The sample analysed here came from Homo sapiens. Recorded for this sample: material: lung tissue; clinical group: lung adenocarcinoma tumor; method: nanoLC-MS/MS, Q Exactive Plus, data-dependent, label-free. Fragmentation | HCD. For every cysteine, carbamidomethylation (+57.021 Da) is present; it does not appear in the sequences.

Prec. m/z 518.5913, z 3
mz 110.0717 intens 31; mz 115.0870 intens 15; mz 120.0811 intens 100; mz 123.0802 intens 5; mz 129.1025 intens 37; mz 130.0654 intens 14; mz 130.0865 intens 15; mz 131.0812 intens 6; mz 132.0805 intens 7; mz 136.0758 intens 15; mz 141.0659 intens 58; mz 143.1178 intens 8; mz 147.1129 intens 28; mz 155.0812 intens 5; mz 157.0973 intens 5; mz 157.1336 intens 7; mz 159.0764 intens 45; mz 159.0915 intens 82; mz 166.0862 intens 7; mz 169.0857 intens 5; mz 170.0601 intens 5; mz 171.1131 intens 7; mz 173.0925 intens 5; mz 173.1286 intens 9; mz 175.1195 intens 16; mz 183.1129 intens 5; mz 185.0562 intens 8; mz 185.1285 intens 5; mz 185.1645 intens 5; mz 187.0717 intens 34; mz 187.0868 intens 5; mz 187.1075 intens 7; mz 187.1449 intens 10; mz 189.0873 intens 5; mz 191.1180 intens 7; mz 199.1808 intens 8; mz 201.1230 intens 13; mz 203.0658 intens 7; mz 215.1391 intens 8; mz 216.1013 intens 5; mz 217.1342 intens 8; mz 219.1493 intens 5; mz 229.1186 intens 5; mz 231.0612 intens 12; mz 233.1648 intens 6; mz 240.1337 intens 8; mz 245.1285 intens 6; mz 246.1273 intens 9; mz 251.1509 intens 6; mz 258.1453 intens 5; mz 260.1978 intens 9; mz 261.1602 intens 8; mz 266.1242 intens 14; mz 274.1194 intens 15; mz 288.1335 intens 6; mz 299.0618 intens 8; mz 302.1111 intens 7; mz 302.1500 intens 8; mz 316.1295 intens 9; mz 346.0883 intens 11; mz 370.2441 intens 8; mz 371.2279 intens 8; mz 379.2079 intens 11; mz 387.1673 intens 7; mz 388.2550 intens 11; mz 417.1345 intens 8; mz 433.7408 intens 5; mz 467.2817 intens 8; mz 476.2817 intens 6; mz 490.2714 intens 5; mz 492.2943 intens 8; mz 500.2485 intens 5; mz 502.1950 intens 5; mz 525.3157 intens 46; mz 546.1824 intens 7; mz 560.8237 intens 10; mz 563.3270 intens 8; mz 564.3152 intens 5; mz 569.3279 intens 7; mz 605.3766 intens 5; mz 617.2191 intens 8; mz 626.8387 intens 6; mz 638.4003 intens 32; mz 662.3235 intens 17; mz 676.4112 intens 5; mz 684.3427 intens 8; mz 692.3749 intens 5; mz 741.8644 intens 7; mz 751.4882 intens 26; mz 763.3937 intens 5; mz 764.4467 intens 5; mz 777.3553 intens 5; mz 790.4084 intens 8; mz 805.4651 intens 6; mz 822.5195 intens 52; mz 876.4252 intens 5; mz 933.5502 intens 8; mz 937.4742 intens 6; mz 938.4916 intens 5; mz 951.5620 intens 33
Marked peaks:
147.1129 → y1 +K
260.1978 → y2 +L
388.2550 → y3 +Q
525.3157 → y4 +H
638.4003 → y5 +I
751.4882 → y6 +L
822.5195 → y7 +A
951.5620 → y8 +E
476.2817 → y8^2
569.3279 → y9^2 +W
626.8387 → y10^2 +D
741.8644 → y12^2 +DD
187.0717 → b2 +AD
129.1025 → y1-H2O
130.0865 → y1-NH3
370.2441 → y3-H2O
371.2279 → y3-NH3
933.5502 → y8-H2O
467.2817 → y8-H2O^2
159.0764 → a2
346.0883 → int(DDD)
379.2079 → int(IHQ)
387.1673 → int(WEA)
492.2943 → int(LIHQ)
500.2485 → int(WEAL)
502.1950 → int(DWEA)
546.1824 → int(DDWE)
110.0717 → imm(H)
159.0915 → imm(W)
Suggested sequence: ADDDWEALIHQLK, probability 0.99
Modified residues: none
Theoretical neutral mass: 1552.7522 Da
Precursor mass error: -0.1 ppm
Matched intensity: 47%